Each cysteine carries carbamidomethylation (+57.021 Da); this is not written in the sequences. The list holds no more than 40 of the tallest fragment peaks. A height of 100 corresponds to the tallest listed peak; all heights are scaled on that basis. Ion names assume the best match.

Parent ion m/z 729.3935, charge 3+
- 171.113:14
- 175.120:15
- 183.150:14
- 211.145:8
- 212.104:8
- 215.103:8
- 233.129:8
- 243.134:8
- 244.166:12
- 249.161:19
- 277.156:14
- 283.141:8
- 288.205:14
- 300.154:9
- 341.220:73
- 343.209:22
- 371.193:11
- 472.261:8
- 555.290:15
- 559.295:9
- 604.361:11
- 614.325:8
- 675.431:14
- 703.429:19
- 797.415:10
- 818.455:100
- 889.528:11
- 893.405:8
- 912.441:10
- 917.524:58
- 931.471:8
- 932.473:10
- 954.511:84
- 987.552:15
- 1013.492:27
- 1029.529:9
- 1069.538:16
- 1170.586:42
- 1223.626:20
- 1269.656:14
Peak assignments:
mz,ion
244.166,y2
341.220,y3
171.113,y3++
472.261,y4
559.295,y5
954.511,y9
1069.538,y10
1170.586,y11
1269.656,y12
604.361,b6
703.429,b7
818.455,b8
917.524,b9
343.209,b7-H2O++
675.431,a7
889.528,a9
212.104,internal PN
215.103,internal VD
283.141,internal PNA
Potential peptides: {"HKGPALVDVVTDPNALSMPPK": "99%"}
Modifications: none | Elemental formula: C97H160N26O29S | Matched intensity: 67% | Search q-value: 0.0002 | From protein: Pyruvate dehydrogenase (Ubiquinone) (poxB, A0ABY3YVT6) | Precursor neutral mass: 2185.159 Da

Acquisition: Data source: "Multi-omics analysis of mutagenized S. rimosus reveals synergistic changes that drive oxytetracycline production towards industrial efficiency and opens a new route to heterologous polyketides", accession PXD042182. The biological material was derived from Streptomyces rimosus subsp. rimosus. Proteolytic enzyme: trypsin. For these measurements the instrument was Q Exactive HF. The software merged each recognised isotope cluster into one peak at charge 1.